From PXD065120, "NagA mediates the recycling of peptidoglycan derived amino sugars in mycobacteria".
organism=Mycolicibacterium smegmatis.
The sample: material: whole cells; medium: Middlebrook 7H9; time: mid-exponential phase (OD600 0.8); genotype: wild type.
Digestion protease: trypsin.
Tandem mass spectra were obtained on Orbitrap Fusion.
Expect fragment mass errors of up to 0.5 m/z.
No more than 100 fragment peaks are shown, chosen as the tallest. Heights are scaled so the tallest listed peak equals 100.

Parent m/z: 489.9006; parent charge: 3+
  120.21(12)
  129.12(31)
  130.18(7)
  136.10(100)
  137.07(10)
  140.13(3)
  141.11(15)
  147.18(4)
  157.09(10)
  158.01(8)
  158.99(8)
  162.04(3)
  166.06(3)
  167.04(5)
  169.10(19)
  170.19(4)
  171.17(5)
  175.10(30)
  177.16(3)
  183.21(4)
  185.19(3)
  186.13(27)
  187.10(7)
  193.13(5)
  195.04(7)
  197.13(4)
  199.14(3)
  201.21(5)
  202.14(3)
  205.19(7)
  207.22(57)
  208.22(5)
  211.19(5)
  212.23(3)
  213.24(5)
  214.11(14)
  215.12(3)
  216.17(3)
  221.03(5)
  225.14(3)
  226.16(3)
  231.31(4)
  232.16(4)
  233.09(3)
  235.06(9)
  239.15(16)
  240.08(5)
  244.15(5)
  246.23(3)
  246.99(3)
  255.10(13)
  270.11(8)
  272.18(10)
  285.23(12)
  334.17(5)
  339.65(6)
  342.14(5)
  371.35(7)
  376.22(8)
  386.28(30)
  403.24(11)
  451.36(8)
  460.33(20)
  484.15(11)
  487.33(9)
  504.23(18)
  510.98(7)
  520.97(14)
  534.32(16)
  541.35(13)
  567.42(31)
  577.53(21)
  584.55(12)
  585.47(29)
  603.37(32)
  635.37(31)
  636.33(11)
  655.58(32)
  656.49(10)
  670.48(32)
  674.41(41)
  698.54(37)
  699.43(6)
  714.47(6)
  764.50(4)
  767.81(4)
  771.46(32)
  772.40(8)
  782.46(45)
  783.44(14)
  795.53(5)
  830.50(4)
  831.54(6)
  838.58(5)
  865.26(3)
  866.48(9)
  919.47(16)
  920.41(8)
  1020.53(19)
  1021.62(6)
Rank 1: AYNVTHFTMMPR - 0.99
Mods: none
Molecular formula: C65H98N18O17S2
Theoretical neutral mass: 1466.6799 Da
Precursor mass error: +0.1 ppm
Intensity explained: 38%
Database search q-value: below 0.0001
From protein: Epoxide hydrolase (MSMEI_5509, I7GFL3)
Location: 334-345
Protein's organism: Mycolicibacterium smegmatis
Order not fixed by the main ion series: A1-Y2, N3-V4
Interpreted peaks:
y1 +R 175.10
y2 +P 272.18
y3 +M 403.24
y4 +M 534.32
y5 +T 635.37
y6 +F 782.46
y7 +H 919.47
y7^2 460.33
y8 +T 1020.53
y8^2 510.98
b2 +AY 235.06
y1-H2O 157.09
y3-NH3 386.28
a2 207.22
p-H2O^3 484.15
F immonium 120.21
Y immonium 136.10
y5 isotope 636.33
y6 isotope 783.44
y7 isotope 920.41
y8 isotope 1021.62